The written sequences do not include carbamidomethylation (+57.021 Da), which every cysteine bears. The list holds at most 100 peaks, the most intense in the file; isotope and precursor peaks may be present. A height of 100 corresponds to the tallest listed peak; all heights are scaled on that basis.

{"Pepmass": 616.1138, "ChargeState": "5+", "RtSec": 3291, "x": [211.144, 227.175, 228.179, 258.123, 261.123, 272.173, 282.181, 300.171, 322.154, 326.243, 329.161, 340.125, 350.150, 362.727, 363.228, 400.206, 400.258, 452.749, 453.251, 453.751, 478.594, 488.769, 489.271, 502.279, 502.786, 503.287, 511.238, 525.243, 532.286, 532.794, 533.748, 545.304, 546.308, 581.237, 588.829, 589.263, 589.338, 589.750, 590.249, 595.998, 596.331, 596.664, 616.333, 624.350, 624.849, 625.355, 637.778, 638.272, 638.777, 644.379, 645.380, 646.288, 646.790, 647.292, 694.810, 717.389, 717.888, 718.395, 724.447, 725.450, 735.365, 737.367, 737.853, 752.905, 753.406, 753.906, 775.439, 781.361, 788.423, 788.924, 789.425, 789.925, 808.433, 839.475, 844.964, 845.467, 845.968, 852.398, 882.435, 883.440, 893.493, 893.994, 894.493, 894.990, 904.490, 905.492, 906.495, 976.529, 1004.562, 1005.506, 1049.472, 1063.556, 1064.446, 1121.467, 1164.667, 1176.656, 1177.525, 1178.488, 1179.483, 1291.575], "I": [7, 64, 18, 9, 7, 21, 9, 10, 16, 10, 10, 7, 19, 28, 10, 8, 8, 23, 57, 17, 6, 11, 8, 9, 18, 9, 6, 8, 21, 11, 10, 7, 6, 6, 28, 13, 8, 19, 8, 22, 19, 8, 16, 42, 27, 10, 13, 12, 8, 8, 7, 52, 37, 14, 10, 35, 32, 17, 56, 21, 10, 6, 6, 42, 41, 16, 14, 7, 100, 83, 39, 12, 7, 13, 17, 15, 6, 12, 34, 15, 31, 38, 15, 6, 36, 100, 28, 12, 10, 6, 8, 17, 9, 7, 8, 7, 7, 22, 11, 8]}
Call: IGDSTAHFGYQNPLAAWALSHDPNLKPR (99%)
Modified residues: none | Chemical formula: C139H206N40O40 | Calculated mass: 3075.5315 Da | Mass error: +0.4 ppm | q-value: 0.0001 | Protein match: Glycoside hydrolase family protein 48 (PSYICH_LOCUS14187, A0A9P0DCZ3) | Measured neutral mass: 3075.533 Da | Stretches of unproven order: I1-Y10, P23-K26, P27-R28
Marked peaks:
y2: 272.173
y6: 724.447
y6^2+: 362.727
y7: 839.475
y8: 976.529
y8^2+: 488.769
y9: 1063.556
y9^2+: 532.286
y10: 1176.656
y10^2+: 588.829
y11^2+: 624.350
y12^2+: 717.389
y12^3+: 478.594
y13^2+: 752.905
y13^3+: 502.279
y14^2+: 788.423
y15^2+: 844.964
y16^2+: 893.493
y16^3+: 595.998
b10: 1049.472
b10^2+: 525.243
b11: 1177.525
b11^2+: 589.263
b12: 1291.575
b12^2+: 646.288
b13^2+: 694.810
b12-NH3^2+: 637.778
PL internal: 211.144
AW internal: 258.123
PLA internal: 282.181
AAW internal: 329.161
SHD internal: 340.125
y6^2+ iso1: 363.228
y8^2+ iso1: 489.271
y16^3+ iso1: 596.331
y16^3+ iso2: 596.664
y11^2+ iso1: 624.849
y11^2+ iso2: 625.355
b12^2+ iso1: 646.790
b12^2+ iso2: 647.292
y12^2+ iso1: 717.888
y12^2+ iso2: 718.395
y6 iso1: 725.450
y13^2+ iso1: 753.406
y13^2+ iso2: 753.906
y14^2+ iso1: 788.924
y14^2+ iso2: 789.425
y14^2+ iso3: 789.925
y15^2+ iso1: 845.467
y15^2+ iso2: 845.968
y16^2+ iso1: 893.994
y16^2+ iso2: 894.493
y16^2+ iso3: 894.990

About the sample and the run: Source species: Psylliodes chrysocephalus. Sample conditions: material: whole body, adult females (pool of 4). Digestion protease: trypsin. Which instrument and fragmentation? Q Exactive and HCD.